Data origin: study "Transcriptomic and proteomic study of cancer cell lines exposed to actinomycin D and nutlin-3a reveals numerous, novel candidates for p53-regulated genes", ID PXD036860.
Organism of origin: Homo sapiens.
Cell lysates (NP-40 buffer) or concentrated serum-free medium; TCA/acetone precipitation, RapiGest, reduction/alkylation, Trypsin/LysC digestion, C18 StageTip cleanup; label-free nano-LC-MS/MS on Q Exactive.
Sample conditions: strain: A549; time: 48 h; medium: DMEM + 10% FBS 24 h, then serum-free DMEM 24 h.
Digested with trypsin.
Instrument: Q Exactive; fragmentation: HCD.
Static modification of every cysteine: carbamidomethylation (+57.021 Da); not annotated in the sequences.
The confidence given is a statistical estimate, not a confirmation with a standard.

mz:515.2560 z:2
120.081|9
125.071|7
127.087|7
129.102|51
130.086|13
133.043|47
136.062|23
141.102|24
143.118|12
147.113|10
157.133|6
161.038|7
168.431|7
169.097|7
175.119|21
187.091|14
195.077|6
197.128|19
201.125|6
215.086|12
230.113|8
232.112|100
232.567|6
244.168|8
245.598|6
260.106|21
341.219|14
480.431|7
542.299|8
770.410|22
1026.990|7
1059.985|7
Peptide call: CVVESGGPPK [secure]
Modifications: only the fixed ones
Elemental formula: C43H72N12O15S
Precursor error: +1.3 ppm
Bonds covered: 5 of 9
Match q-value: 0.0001
Taxon: Homo sapiens
Neutral mass: 1028.497 Da
Assigned peaks:
120.081|9 (unassigned)
125.071|7 (unassigned)
127.087|7 (unassigned)
129.102|51 (y1-H2O+)
130.086|13 (y1-NH3+)
133.043|47 (a1+)
136.062|23 (unassigned)
141.102|24 (unassigned)
143.118|12 (unassigned)
147.113|10 (y1+)
157.133|6 (unassigned)
161.038|7 (unassigned)
168.431|7 (unassigned)
169.097|7 (unassigned)
175.119|21 (unassigned)
187.091|14 (unassigned)
195.077|6 (unassigned)
197.128|19 (unassigned)
201.125|6 (unassigned)
215.086|12 (unassigned)
230.113|8 (unassigned)
232.112|100 (a2+)
232.567|6 (unassigned)
244.168|8 (y2+)
245.598|6 (unassigned)
260.106|21 (b2+)
341.219|14 (y3+)
480.431|7 (unassigned)
542.299|8 (y6+)
770.410|22 (y8+)
1026.990|7 (unassigned)
1059.985|7 (unassigned)